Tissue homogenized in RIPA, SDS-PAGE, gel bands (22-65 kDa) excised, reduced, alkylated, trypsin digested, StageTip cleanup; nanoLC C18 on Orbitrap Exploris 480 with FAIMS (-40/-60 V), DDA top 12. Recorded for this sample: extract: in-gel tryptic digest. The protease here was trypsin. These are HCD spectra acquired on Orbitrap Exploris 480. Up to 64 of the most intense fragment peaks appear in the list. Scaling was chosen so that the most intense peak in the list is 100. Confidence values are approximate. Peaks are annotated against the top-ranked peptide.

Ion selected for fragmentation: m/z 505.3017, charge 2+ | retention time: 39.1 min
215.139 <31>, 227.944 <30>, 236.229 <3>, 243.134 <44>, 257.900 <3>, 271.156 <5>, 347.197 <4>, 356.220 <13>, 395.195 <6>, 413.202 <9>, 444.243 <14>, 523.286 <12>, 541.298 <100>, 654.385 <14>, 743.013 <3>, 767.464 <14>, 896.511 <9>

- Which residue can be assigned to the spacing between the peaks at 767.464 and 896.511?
  For a gap of 129.047, the match is glutamate (E), with residue mass 129.043.

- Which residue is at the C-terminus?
  Lysine, i.e. K.

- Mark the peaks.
  215.139 [a2] | 243.134 [b2] | 271.156 [y5++] | 347.197 [y3] | 356.220 [b3] | 395.195 [int(PPAE)] | 444.243 [y4] | 523.286 [y5-H2O] | 541.298 [y5] | 654.385 [y6] | 767.464 [y7] | 896.511 [y8]

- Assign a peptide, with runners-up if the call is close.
  IELLPPAEK - confident, 99%

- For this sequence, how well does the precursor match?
  The mass error is +3.3 ppm, as the calculated m/z is 505.3001.